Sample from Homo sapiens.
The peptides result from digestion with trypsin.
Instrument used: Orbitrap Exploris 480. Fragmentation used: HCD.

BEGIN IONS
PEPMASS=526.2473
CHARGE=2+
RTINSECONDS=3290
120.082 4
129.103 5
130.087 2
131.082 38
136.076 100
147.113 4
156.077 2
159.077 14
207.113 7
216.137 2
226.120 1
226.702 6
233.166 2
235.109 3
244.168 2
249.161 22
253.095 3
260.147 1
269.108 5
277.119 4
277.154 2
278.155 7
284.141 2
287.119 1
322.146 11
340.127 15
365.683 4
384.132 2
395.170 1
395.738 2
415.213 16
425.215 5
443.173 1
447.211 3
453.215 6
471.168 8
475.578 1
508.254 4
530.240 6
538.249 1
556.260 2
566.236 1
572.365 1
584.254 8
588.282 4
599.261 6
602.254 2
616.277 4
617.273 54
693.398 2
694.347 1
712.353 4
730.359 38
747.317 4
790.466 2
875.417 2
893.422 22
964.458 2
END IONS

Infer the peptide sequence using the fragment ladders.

Since the precursor at m/z 526.2473 has charge 2+, its neutral mass is 1050.480 Da.

y series | from C-terminus | start H2O + H+ (19.018):
y1 147.113: +128.095 = K
y2 278.155: +131.042 = M
y3 415.213: +137.058 = H
y4 530.240: +115.027 = D
y5 617.273: +87.033 = S
y6 730.359: +113.086 = L/I
y7 893.422: +163.063 = Y
y8 964.458: +71.036 = A
How far from the last y ion to MH+? 87.03 = S

The matching peptide is SAYISDHMK; 1050.480 Da is its calculated mass. Telling L from I takes more than these masses.

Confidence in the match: 0.99
Assigned peaks:
  129.10 y1-H2O
  130.09 y1-NH3
  131.08 a2
  136.08 immonium Y
  147.11 y1
  159.08 b2
  207.11 internal-AY-CO
  235.11 internal-AY
  249.16 internal-YI-CO
  253.10 internal-DH
  269.11 internal-HM
  277.15 internal-YI
  278.16 y2
  340.13 internal-SDH
  365.68 y6++
  384.13 internal-DHM
  415.21 y3
  447.21 y7++
  471.17 internal-SDHM
  530.24 y4
  599.26 y5-H2O
  617.27 y5
  712.35 y6-H2O
  730.36 y6
  875.42 y7-H2O
  893.42 y7
  964.46 y8